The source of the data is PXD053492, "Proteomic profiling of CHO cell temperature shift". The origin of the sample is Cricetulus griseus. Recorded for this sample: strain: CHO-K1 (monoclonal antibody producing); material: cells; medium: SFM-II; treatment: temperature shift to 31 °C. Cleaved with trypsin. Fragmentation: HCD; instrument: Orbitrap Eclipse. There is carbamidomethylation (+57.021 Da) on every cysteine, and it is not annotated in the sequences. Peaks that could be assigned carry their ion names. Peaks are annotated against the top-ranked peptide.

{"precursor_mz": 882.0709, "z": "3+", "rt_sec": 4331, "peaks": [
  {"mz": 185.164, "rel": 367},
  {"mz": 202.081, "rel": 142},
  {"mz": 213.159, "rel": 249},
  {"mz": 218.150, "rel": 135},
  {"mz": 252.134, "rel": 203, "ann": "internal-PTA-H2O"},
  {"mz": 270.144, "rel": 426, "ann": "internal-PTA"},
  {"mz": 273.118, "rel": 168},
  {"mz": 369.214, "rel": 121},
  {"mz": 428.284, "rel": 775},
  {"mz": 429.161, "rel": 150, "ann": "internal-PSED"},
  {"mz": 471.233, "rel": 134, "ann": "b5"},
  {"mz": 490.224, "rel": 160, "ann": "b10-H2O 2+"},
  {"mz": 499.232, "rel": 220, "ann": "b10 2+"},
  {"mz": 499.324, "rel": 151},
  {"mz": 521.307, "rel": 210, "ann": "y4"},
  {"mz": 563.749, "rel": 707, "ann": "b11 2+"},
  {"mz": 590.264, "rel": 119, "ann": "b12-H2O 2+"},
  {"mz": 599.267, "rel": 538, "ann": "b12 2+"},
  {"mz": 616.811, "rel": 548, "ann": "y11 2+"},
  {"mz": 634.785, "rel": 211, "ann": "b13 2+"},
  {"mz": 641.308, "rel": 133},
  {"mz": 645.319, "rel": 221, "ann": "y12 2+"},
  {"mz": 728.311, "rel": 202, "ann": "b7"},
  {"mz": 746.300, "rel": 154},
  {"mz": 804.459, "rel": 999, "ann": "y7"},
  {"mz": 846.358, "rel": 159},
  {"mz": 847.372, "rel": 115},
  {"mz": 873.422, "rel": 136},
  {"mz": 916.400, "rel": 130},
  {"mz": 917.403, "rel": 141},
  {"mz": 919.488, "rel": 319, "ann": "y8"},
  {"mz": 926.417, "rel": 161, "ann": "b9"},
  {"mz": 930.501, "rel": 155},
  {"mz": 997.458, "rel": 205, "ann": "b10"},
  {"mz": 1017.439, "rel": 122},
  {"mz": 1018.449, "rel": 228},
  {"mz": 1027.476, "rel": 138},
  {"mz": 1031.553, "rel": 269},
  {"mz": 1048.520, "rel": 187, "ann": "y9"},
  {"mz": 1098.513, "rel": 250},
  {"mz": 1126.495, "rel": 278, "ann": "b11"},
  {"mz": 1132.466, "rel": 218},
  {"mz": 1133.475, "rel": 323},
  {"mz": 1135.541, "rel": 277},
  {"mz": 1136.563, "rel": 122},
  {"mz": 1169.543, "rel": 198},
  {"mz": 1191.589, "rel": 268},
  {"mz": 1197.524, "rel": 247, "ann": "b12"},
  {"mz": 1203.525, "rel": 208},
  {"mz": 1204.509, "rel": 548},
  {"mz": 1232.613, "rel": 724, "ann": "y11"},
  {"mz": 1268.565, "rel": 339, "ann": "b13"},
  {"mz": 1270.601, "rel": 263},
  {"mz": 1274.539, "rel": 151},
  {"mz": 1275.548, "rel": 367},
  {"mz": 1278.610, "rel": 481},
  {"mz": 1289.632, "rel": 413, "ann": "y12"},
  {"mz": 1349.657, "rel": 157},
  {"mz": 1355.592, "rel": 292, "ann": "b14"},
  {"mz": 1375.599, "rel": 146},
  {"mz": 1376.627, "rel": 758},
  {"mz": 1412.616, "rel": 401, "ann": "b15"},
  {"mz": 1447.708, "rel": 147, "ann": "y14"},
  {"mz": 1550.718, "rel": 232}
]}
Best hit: AGDARPCPTAEAASGPSEDPSVNFLK
Confidence in the match: fairly high, 90%
Theoretical neutral mass: 2643.2235 Da; Precursor error: -12.3 ppm; Explained intensity: 49%; Precursor neutral mass: 2643.191 Da